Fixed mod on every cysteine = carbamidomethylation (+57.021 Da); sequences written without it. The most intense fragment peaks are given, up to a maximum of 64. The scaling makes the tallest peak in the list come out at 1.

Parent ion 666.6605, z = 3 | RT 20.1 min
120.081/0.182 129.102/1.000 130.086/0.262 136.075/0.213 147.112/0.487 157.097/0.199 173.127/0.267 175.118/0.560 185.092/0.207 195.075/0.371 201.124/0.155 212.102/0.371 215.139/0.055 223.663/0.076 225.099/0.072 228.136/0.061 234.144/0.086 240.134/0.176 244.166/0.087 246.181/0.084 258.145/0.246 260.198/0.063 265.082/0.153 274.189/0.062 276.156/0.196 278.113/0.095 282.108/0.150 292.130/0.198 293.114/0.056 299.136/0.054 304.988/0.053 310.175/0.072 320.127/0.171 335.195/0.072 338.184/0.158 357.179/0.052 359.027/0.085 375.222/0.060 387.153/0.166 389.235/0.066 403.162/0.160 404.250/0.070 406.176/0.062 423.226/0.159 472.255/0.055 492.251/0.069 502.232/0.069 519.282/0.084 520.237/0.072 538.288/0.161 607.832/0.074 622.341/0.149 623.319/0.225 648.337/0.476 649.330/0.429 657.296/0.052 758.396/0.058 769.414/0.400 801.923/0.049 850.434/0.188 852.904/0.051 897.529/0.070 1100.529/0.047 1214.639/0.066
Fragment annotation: {"y1 +K": 147.112, "y3 +ST": 335.195, "y4 +H": 472.255, "y7 +PSI": 769.414, "y8 +K": 897.529, "y11 +STE": 1214.639, "y11^2": 607.832, "y14^2 +SDV": 758.396, "y15^2 +S": 801.923, "y16^2 +P": 850.434, "b2 +NP": 212.102, "b3 +S": 299.136, "y1-H2O": 129.102, "y1-NH3": 130.086, "b2-NH3": 195.075, "b3-NH3": 282.108, "int SIH": 338.184, "int PSSD": 387.153, "int PSIHST": 623.319}
Best hit: NPSPSSDVSTEKPSIHSTK
Reliability: 99%
Modifications: none
Theoretical neutral mass: 1996.9702 Da
Precursor mass error: -5.2 ppm
Matched intensity: 41%
Cleavages seen: 10 of 18
Organism: Mus musculus
Residues the ladder does not order: N1-P2, S6-V8, S9-E11, P13-I15, S17-T18

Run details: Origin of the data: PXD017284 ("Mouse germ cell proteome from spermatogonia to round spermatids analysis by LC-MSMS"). Biological source: Mus musculus. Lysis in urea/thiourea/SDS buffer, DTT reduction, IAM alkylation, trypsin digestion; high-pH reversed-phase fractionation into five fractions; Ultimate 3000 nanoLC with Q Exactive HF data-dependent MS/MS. Conditions of this sample: material: male germ cells; fraction: fraction 1. Cleaved with trypsin. Fragmentation by HCD; spectra measured on Q Exactive HF.